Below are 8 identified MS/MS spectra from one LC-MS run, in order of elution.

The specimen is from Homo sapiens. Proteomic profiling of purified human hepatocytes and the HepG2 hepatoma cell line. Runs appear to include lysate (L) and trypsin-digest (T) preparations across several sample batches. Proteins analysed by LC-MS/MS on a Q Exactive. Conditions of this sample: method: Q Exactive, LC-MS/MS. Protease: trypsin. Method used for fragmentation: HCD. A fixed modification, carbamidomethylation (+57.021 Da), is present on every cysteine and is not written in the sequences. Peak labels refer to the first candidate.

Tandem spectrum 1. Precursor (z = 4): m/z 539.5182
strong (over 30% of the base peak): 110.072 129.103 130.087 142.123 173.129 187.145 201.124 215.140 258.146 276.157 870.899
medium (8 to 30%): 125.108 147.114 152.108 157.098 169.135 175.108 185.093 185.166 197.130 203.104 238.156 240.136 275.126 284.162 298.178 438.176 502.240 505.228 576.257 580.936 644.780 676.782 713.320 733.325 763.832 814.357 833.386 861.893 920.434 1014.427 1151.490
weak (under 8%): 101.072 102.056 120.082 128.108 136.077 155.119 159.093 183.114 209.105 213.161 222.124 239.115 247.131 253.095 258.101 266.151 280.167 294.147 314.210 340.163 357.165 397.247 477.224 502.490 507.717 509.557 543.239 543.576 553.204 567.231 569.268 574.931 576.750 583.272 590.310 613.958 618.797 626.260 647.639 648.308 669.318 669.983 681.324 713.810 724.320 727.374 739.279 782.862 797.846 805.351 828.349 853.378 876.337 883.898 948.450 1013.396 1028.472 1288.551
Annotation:
147.11,y1 +K
276.16,y2 +E
505.23,y5 +GGN(+0.98)
576.26,y6 +A
713.32,y7 +H
357.17,y7++
828.35,y8 +D
1014.43,y9 +W
507.72,y9++
1151.49,y10 +H
1288.55,y11 +H
644.78,y11++
763.83,y13++ +TH
509.56,y13+++
814.36,y14++ +T
543.24,y14+++
870.90,y15++ +L
580.94,y15+++
920.43,y16++ +V
613.96,y16+++
647.64,y17+++ +T
681.32,y18+++ +T
215.14,b2 +LT
129.10,y1-H2O
130.09,y1-NH3
258.15,y2-H2O
805.35,y14-H2O++
861.89,y15-H2O++
197.13,b2-H2O
298.18,b3-H2O
397.25,b4-H2O
187.15,a2
173.13,int. TV-CO
175.11,int. TT-CO
183.11,int. TV-H2O
185.09,int. TT-H2O
185.17,int. VL-CO
201.12,int. TV
203.10,int. TT
209.11,int. HA
213.16,int. VL
239.12,int. TH
247.13,int. HH-CO
253.10,int. DH
275.13,int. HH
314.21,int. TVL
340.16,int. TTH
477.22,int. TTHH
102.06,imm E
110.07,imm H
159.09,imm W
543.58,y14+++ 13C
Putative peptide: LTTVLTTHHHWDHAGGN(+0.98)EK (99%)
Modifications: deamidation on N17
Molecular formula: C94H139N29O30
Mass error: +9.0 ppm
Protein: Hydroxyacylglutathione hydrolase, mitochondrial (HAGH, Q16775)
Residues: 95-113
Order taken from the database: T7-H8, G15-N17

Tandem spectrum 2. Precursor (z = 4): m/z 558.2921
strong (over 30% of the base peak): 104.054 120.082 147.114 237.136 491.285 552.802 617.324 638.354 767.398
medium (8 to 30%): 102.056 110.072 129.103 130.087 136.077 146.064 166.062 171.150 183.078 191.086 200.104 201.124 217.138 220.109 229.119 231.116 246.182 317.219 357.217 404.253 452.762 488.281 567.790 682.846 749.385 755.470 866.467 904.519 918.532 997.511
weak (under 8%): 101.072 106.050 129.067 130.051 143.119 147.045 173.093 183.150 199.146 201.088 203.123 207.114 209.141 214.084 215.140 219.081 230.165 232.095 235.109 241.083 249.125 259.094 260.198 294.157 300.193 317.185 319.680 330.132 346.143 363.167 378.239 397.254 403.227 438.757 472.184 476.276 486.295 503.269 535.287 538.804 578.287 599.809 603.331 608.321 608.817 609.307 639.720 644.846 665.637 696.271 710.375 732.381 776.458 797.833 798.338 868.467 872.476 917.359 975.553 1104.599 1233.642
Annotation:
147.11,y1 +K
260.20,y2 +L
317.22,y3 +G
404.25,y4 +S
491.29,y5 +S
638.35,y6 +F
319.68,y6++
767.40,y7 +E
866.47,y8 +V
997.51,y9 +M
237.14,b2 +VH
294.16,b3 +G
776.46,b7
904.52,b8 +Q
452.76,b8++
975.55,b9 +A
488.28,b9++
1104.60,b10 +E
552.80,b10++
1233.64,b11 +E
617.32,b11++
682.85,b12++ +M
732.38,b13++ +V
129.10,y1-H2O
130.09,y1-NH3
300.19,y3-NH3
749.39,y7-H2O
608.32,b11-H2O++
209.14,a2
173.09,int. AE-CO
183.08,int. AE-H2O
200.10,int. QA
201.09,int. AE
201.12,int. VE-CO
203.12,int. MV-CO
207.11,int. FS-CO
214.08,int. SSG-H2O
229.12,int. VE
231.12,int. MV
232.10,int. SSG
235.11,int. FS
241.08,int. EE-H2O
259.09,int. EE
330.13,int. AEE
101.07,imm Q
102.06,imm E
104.05,imm M
110.07,imm H
120.08,imm F
608.82,b11-H2O++ 13C
Putative peptide: VHGLRNVQAEEMVEFSSGLK (99%)
Modifications: none
Molecular formula: C96H156N28O31S
Mass error: +8.1 ppm
Protein: ATP synthase F(1) complex subunit alpha, mitochondrial (ATP5F1A, P25705)
Residues: 84-103
Order taken from the database: V1-H2, L4-V7

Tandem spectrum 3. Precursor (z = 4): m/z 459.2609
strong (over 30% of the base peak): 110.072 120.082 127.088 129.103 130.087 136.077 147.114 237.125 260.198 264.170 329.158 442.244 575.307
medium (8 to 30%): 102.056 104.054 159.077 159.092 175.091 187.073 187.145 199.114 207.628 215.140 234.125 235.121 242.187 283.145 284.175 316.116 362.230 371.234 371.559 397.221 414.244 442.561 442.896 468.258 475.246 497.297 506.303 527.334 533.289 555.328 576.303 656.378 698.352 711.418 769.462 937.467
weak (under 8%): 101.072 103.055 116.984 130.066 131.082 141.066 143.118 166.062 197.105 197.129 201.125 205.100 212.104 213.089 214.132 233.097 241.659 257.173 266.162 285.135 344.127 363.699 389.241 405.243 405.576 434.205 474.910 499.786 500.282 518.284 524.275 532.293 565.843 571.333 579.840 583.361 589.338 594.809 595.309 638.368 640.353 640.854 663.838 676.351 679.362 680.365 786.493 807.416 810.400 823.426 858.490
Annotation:
147.11,y1 +K
260.20,y2 +I
389.24,y3 +E
518.28,y4 +E
575.31,y5 +G
676.35,y6 +T
823.43,y7 +F
937.47,y8 +N
533.29,y9++ +K
640.35,y11++ +TL
214.13,b2 +GR
329.16,b3 +D
442.24,b4 +L
555.33,b5 +L
656.38,b6 +T
769.46,b7 +L
506.30,b9++ +KN
579.84,b10++ +F
129.10,y1-H2O
130.09,y1-NH3
242.19,y2-H2O
371.23,y3-H2O
197.11,b2-NH3
638.37,b6-H2O
497.30,b9-H2O++
527.33,a5
316.12,int. GEE
102.06,imm E
120.08,imm F
640.85,y11++ 13C
Putative peptide: GRDLLTLKNFTGEEIK (99%)
Modifications: none
Molecular formula: C81H136N22O26
Mass error: +8.1 ppm
Protein: Ornithine transcarbamylase, mitochondrial (OTC, P00480)
Residues: 39-54
Order taken from the database: G1-R2

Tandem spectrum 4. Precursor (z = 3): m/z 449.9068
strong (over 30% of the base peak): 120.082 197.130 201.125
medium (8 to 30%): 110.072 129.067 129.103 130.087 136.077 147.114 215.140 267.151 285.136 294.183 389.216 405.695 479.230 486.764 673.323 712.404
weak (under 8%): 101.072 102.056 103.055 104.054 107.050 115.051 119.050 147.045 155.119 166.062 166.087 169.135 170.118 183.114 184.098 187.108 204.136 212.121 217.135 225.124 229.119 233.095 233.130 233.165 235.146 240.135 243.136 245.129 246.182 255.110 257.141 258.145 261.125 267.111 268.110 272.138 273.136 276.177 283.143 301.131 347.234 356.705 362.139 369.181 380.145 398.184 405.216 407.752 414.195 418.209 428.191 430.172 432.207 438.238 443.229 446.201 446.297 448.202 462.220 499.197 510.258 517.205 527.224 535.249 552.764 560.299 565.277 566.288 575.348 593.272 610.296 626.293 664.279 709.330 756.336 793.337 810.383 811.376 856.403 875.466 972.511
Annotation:
147.11,y1 +K
246.18,y2 +V
347.23,y3 +T
446.30,y4 +V
575.35,y5 +E
712.40,y6 +H
356.71,y6++
875.47,y7 +Y
438.24,y7++
972.51,y8 +P
486.76,y8++
560.30,y9++ +F
229.12,b2 +N(+0.98)I
129.10,y1-H2O
130.09,y1-NH3
215.14,y4-NH3++
756.34,b6-NH3
201.13,a2
217.14,int. FP-CO
233.13,int. PY-CO
245.13,int. FP
261.13,int. PY
267.11,int. HE
273.14,int. YH-CO
301.13,int. YH
398.18,int. PYH
430.17,int. YHE
527.22,int. PYHE
626.29,int. PYHEV
102.06,imm E
110.07,imm H
120.08,imm F
136.08,imm Y
Putative peptide: N(+0.98)IFPYHEVTVK (99%)
Modifications: deamidation on N1
Molecular formula: C64H94N14O18
Mass error: +8.5 ppm
Protein: Glycogen debranching enzyme (AGL, P35573)
Residues: 1304-1314
Order taken from the database: N1-I2

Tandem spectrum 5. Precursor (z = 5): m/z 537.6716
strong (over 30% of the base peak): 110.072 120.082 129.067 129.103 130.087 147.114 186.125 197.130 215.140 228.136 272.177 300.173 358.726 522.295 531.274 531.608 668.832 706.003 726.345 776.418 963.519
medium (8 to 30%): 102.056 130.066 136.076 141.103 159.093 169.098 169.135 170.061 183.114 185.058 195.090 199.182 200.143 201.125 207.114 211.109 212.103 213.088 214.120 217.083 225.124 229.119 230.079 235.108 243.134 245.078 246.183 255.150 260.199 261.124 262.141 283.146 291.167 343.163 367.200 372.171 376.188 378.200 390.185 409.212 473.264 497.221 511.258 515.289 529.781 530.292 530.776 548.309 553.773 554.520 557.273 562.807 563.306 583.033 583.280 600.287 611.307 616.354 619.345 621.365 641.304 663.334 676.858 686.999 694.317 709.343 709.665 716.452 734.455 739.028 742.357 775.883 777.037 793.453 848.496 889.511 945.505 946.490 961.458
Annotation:
147.11,y1 +K
260.20,y2 +L
716.45,y6
358.73,y6++
945.51,y8 +ND
473.26,y8++
530.78,y9++ +D
668.83,y11++ +FE
726.35,y12++ +N(+0.98)
775.88,y13++ +V
961.46,y16++ +SFH
641.30,y16+++
687.00,y17+++ +H
706.00,y18+++ +G
739.03,y19+++ +V
777.04,y20+++ +N
243.13,b2 +EI
129.10,y1-H2O
130.09,y1-NH3
225.12,b2-H2O
102.06,a1
215.14,a2
372.17,int. HSF
110.07,imm H
120.08,imm F
Putative peptide: EIINVGHSFHVN(+0.98)FEDNDNRSVLK (99%)
Modifications: deamidation on N12
Molecular formula: C117H178N34O39
Mass error: +8.4 ppm
Protein: Carbonic anhydrase 1 (CA1, P00915)
Residues: 59-81
Order taken from the database: E1-I2, S8-H10, F13-E14, N16-D17, N18-V21

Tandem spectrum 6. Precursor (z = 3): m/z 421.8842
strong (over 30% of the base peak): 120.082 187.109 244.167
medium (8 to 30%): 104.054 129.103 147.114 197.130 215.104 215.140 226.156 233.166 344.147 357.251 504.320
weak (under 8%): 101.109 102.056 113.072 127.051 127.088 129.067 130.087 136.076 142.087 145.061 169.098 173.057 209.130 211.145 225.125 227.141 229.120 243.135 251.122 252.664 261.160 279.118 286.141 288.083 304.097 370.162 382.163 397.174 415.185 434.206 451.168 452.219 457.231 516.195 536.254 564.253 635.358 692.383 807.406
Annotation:
147.11,y1 +K
244.17,y2 +P
357.25,y3 +I
504.32,y4 +F
252.66,y4++
635.36,y5 +M
692.38,y6 +G
807.41,y7 +N(+0.98)
215.10,b2 +DV
344.15,b3 +E
457.23,b4 +I
129.10,y1-H2O
130.09,y1-NH3
226.16,y2-H2O
227.14,y2-NH3
187.11,a2
145.06,int. N(+0.98)G-CO
173.06,int. N(+0.98)G
211.15,int. IP
215.14,int. EI-CO
225.13,int. EI-H2O
229.12,int. VE
233.17,int. FI-CO
243.14,int. EI
251.12,int. MF-CO
261.16,int. FI
279.12,int. MF
286.14,int. IN(+0.98)G
304.10,int. N(+0.98)GM
415.19,int. EIN(+0.98)G
451.17,int. N(+0.98)GMF
101.11,imm K
102.06,imm E
104.05,imm M
120.08,imm F
Putative peptide: DVEIN(+0.98)GMFIPK (99%)
Modifications: deamidation on N5
Molecular formula: C57H90N12O18S
Mass error: +7.2 ppm
Order taken from the database: D1-V2

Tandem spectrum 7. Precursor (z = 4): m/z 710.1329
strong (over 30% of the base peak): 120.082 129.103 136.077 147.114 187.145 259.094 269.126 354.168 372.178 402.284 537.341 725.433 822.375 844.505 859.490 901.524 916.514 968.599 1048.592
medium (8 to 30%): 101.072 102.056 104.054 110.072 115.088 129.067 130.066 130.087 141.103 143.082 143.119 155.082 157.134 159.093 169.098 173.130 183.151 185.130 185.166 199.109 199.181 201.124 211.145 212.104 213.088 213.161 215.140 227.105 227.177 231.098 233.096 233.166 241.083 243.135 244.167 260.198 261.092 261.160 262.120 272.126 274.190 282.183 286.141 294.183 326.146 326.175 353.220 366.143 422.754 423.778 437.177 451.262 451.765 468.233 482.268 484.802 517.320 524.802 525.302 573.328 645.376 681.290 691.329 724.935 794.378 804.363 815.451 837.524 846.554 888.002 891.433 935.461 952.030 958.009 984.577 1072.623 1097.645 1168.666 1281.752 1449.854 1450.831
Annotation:
147.11,y1 +K
402.28,y3 +VR
645.38,y5 +QN(+0.98)
968.60,y8 +PLI
484.80,y8++
1097.65,y9 +E
1168.67,y10 +A
1281.75,y11 +L
1449.85,y13 +PA
725.43,y13++
859.49,y16++ +PGN
573.33,y16+++
888.00,y17++ +G
916.51,y18++ +G
952.03,y19++ +A
261.09,b2 +ME
822.38,b7
935.46,b8 +I
129.10,y1-H2O
130.09,y1-NH3
804.36,b7-H2O
233.10,a2
794.38,a7
212.10,int. GGP
269.13,int. PGN
282.18,int. PAL
286.14,int. DGI
326.15,int. GPGN
353.22,int. PALA
482.27,int. PALAE
101.07,imm Q
102.06,imm E
104.05,imm M
136.08,imm Y
Putative peptide: MEYDGILIAGGPGNPALAEPLIQN(+0.98)VRK (98%)
Modifications: deamidation on N24
Molecular formula: C126H205N33O39S
Mass error: +8.2 ppm
Protein: Carbamoyl-phosphate synthase [ammonia], mitochondrial (CPS1, P31327)
Residues: 254-280
Order taken from the database: M1-E2, Y3-L7, P12-N14, P15-A16, P20-I22, Q23-N24, V25-R26

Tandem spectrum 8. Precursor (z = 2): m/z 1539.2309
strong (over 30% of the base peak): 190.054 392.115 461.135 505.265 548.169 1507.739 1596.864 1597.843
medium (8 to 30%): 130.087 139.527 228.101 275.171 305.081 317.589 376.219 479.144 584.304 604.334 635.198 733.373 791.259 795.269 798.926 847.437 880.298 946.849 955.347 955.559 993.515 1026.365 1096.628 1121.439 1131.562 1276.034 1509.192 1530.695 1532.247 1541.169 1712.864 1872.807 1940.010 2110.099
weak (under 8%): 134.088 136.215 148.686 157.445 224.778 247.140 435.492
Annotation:
275.17,y2 +QK
376.22,y3 +T
505.27,y4 +E
604.33,y5 +V
733.37,y6 +E
993.52,y8 +FI
1596.86,y13
190.05,b1 +(+42.01)-M(+15.99)
305.08,b2 +D
392.12,b3 +S
479.14,b4 +S
1026.37,b11
130.09,y1-NH3
847.44,y14-H2O++
461.14,b4-H2O
548.17,b5-H2O
635.20,b6-H2O
880.30,b9-H2O
1121.44,b12-H2O
1530.70,precursor-NH3++
Putative peptide: (+42.01)-M(+15.99)DSSSSSSAAGLGAVDPQLQHFIEVETQK (90%)
Modifications: acetylation on the N-terminus and oxidation on M1
Molecular formula: C129H205N35O50S
Mass error: +5.8 ppm
Protein: Mitochondrial import inner membrane translocase subunit Tim8 A (TIMM8A, O60220)
Residues: 1-29
Order taken from the database: S5-G11, L12-D16, P17-H21, F22-I23, Q28-K29